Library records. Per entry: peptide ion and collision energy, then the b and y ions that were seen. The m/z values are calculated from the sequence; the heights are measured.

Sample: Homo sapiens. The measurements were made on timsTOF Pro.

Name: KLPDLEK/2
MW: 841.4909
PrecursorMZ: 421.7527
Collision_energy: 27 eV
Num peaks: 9
242.186 37 b(2)
276.155 54 y(2)
389.239 29 y(3)
454.266 19 b(4)
504.266 58 y(4)
567.350 22 b(5)
601.319 100 y(5)
696.393 17 b(6)
714.403 40 y(6)

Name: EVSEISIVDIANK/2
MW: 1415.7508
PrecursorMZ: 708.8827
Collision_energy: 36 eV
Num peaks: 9
332.193 100 y(3)
445.193 61 b(4)
445.277 40 y(4)
560.304 61 y(5)
659.372 75 y(6)
772.456 59 y(7)
859.488 77 y(8)
972.572 92 y(9)
1188.647 30 y(11)

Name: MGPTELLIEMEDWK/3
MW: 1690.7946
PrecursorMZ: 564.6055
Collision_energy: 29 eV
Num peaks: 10
333.192 70 y(2)
448.219 25 y(3)
516.212 67 b(5)
577.262 78 y(4)
629.296 61 b(6)
708.302 78 y(5)
742.380 98 b(7)
837.345 72 y(6)
950.429 100 y(7)
1063.513 55 y(8)